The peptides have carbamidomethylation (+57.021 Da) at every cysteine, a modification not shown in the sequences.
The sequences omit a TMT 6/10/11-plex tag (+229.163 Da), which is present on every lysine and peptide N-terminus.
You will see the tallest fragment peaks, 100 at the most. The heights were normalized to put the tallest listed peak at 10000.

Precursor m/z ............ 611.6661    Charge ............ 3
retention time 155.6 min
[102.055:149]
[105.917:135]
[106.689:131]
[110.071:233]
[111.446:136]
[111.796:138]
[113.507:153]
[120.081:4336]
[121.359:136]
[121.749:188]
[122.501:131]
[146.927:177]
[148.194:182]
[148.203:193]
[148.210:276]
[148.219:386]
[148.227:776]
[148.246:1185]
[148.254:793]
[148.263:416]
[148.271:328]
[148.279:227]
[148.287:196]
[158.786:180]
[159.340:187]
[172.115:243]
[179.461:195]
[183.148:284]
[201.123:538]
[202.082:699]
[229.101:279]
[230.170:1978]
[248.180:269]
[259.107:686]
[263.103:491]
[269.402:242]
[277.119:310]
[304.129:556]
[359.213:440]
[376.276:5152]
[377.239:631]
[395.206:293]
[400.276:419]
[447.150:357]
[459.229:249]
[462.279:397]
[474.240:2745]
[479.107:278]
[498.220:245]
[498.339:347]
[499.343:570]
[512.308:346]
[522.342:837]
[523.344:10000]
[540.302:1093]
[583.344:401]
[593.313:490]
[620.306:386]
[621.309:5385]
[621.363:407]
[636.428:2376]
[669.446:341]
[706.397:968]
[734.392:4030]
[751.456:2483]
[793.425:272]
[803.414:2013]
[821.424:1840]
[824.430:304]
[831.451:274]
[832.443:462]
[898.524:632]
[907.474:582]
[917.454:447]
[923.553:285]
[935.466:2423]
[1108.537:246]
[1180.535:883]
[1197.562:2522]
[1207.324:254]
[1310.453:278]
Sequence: EDFLSNFDIFK
Probability: 0.99
Modifications: only the fixed ones
Calculated mass: 1831.9762 Da
Bonds covered: 10 of 10
Protein match: Sodium-coupled monocarboxylate transporter 1 (SLC5A8, A0ABI7Y6W7)
Annotation: {"102.055": "Imm-E", "120.081": "Imm-F", "201.123": "int LS", "202.082": "int SN", "230.170": "intact tag", "263.103": "int DF", "359.213": "b1", "376.276": "y1", "474.240": "b2", "523.344": "y2", "593.313": "a3", "621.309": "b3", "636.428": "y3", "706.397": "a4", "734.392": "b4", "751.456": "y4", "793.425": "a5", "803.414": "b5-H2O", "821.424": "b5", "898.524": "y5", "907.474": "a6", "917.454": "b6-H2O", "935.466": "b6", "1180.535": "b8-NH3", "1197.562": "b8"}

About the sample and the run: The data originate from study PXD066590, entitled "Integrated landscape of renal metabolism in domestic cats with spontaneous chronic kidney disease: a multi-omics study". The sample is from Felis catus. Sample details: material: kidney medulla. The protease here was trypsin. Acquisition was done on Orbitrap Fusion Lumos.